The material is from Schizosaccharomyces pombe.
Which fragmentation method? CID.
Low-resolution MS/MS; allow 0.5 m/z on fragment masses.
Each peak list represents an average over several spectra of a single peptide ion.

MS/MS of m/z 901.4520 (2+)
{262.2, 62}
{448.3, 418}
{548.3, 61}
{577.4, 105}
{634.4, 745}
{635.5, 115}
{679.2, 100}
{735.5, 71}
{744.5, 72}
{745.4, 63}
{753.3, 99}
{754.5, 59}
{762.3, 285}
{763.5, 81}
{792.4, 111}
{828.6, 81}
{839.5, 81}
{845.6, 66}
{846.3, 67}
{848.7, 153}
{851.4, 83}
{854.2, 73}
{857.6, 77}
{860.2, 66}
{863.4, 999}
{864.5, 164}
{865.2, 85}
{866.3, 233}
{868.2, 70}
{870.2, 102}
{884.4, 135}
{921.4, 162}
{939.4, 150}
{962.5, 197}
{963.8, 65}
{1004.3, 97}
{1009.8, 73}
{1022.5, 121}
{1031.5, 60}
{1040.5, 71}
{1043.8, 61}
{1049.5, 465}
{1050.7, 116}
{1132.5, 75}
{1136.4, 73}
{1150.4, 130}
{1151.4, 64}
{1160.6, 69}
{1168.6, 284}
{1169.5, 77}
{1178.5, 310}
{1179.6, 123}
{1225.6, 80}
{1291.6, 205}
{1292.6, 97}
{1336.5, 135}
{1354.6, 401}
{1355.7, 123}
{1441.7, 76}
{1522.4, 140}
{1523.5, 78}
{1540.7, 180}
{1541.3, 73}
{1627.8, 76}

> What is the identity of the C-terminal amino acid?
It is arginine (R).

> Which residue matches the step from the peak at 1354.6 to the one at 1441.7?
Gap: 87.1 | Match: serine (S) | Residue mass: 87.0

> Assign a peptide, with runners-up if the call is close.
YSFILESVTQGESVSR, 99%

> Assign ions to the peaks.
y2	262.2
y4	448.3
y5	577.4
y6	634.4
y7	762.3
y8	863.4
y9	962.5
y10	1049.5
y11	1178.5
y12	1291.6
b6	753.3
b8	939.4
b9	1040.5
b10	1168.6
b11	1225.6
b12	1354.6
b13	1441.7
b14	1540.7
b15	1627.8
y8-NH3	846.3
y10-H2O	1031.5
y11-H2O	1160.6
b8-H2O	921.4
b9-H2O	1022.5
y6 M+1	635.5
y8 M+1	864.5
y10 M+1	1050.7
b10 M+1	1169.5
y11 M+1	1179.6
y12 M+1	1292.6
b12 M+1	1355.7

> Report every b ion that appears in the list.
b6, b8, b9, b10, b11, b12, b13, b14 and b15.

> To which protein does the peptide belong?
Probable anthranilate synthase component 1 (trp3, O94582), residues 48 to 63.